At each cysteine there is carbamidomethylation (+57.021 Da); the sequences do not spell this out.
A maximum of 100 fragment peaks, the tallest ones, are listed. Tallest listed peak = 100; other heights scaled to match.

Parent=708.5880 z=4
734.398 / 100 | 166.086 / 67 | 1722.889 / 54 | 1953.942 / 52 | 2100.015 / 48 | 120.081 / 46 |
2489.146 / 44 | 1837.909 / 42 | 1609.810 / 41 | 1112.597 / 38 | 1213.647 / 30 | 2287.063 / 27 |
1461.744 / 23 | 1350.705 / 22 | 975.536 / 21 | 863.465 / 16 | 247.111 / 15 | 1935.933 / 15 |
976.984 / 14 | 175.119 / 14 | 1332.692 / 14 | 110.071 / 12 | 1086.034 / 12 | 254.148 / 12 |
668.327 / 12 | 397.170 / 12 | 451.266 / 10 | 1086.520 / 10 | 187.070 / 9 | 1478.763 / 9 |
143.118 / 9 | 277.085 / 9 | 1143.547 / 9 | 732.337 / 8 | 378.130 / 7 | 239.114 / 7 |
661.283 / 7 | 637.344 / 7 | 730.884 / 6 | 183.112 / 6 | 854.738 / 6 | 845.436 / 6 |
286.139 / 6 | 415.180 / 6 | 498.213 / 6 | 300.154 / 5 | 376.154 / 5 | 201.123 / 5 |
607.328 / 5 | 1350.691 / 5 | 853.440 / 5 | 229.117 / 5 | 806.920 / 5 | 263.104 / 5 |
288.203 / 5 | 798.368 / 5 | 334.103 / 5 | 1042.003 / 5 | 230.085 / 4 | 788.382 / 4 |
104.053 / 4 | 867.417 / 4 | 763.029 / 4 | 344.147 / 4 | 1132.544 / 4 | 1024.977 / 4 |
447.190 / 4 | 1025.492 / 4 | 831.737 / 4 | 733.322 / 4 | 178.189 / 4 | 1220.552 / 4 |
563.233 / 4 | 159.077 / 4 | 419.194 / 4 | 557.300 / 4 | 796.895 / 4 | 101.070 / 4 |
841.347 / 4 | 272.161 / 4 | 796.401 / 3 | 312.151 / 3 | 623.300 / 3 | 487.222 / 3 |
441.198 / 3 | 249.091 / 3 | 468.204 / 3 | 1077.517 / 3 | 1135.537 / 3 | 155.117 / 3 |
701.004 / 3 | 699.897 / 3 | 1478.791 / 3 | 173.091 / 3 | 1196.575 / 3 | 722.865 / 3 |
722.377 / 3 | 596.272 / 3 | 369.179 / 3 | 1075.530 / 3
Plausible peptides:
1. VM[Oxidation]EGLDAFDDLMQHTHIQPWYLR: 99%
Modifications: oxidation on M2; Molecular formula: C127H187N33O37S2; Precursor error: +0.8 ppm; Bonds covered: 19 of 22; Stretches of unproven order: V1-M2, G4-L5, I17-Q18
Peak labels: 175.12 y(1) | 288.20 y(2) | 451.27 y(3) | 637.34 y(4) | 734.40 y(5) | 975.54 y(7) | 1112.60 y(8) | 1213.65 y(9) | 607.33 y(9)^2 | 1350.71 y(10) | 1478.76 y(11) | 1609.81 y(12) | 1722.89 y(13) | 1837.91 y(14) | 976.98 y(15)^2 | 2100.02 y(16) | 1086.03 y(17)^2 | 1143.55 y(18)^2 | 247.11 b(2) | 376.15 b(3) | 661.28 b(6) | 845.44 y(6)-NH3 | 1332.69 y(10)-H2O | 1461.74 y(11)-NH3 | 730.88 y(11)-H2O^2 | 796.40 y(12)-H2O^2 | 796.90 y(12)-NH3^2 | 853.44 y(13)-NH3^2 | 1935.93 y(15)-NH3 | 1042.00 y(16)-NH3^2 | 1077.52 y(17)-NH3^2 | 183.11 b(2)-CH4SO | 369.18 b(4)-CH4SO | 668.33 b(7)-CH4SO | 159.08 internal EG-CO | 187.07 internal EG | 201.12 internal LD-CO | 229.12 internal LD | 239.11 internal HT | 249.09 internal M[Oxidation]E-CO | 263.10 internal FD | 277.09 internal M[Oxidation]E | 286.14 internal GLD | 300.15 internal EGL | 344.15 internal DDL | 378.13 internal FDD | 415.18 internal EGLD | 447.19 internal M[Oxidation]EGL | 498.21 internal MQHT | 101.07 Imm-Q | 104.05 Imm-M | 110.07 Imm-H | 120.08 Imm-F

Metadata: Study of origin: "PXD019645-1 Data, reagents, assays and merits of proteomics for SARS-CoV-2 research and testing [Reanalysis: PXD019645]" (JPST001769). The data also served to build spectral libraries for DIA and PRM assays of SARS-CoV-2 proteins. Protein cleavage by trypsin. Instrument | Orbitrap Fusion Lumos.